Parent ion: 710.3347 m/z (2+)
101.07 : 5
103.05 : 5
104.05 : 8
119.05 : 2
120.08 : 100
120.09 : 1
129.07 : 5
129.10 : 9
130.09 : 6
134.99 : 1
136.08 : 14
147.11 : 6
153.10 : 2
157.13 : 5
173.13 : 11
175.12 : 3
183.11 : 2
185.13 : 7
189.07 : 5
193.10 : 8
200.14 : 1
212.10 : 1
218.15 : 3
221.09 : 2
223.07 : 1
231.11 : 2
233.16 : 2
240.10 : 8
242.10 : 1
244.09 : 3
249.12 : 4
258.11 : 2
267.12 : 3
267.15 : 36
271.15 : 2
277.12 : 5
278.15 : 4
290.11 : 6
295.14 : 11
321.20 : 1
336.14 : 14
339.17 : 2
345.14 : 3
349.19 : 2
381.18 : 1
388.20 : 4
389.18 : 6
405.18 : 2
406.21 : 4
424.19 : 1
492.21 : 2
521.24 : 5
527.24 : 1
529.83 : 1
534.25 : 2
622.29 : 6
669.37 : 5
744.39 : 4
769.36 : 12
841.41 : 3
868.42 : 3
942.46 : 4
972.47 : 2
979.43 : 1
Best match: FFEQVFTDQMK 0.99
Precursor error: +0.6 ppm; Backbone bonds with an ion: 9 of 10; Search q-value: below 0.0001; Protein: Single-stranded-DNA-specific exonuclease RecJ (recJ, A0A0B6AJG9); Taxon: Priestia megaterium; Order taken from the database: none
Peak identities: 101.07 [imm Q], 104.05 [imm M], 120.08 [imm F], 129.10 [y1-H2O], 130.09 [y1-NH3], 147.11 [y1], 231.11 [internal FT-H2O], 240.10 [internal EQ-H2O], 244.09 [internal DQ], 249.12 [internal FT], 258.11 [internal EQ], 267.15 [a2], 277.12 [internal FE], 278.15 [y2], 295.14 [b2], 345.14 [internal TDQ], 388.20 [y3-H2O], 389.18 [y3-NH3], 405.18 [internal FEQ], 406.21 [y3], 424.19 [b3], 492.21 [internal FTDQ], 521.24 [y4], 622.29 [y5], 769.36 [y6], 868.42 [y7]

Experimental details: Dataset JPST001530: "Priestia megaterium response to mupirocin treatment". Taxonomy: Priestia megaterium NBRC 15308 = ATCC 14581. Conditions of this sample: strain: NBRC 15308 (ATCC 14581). Digestion enzyme: trypsin. The measurements were made on Q Exactive.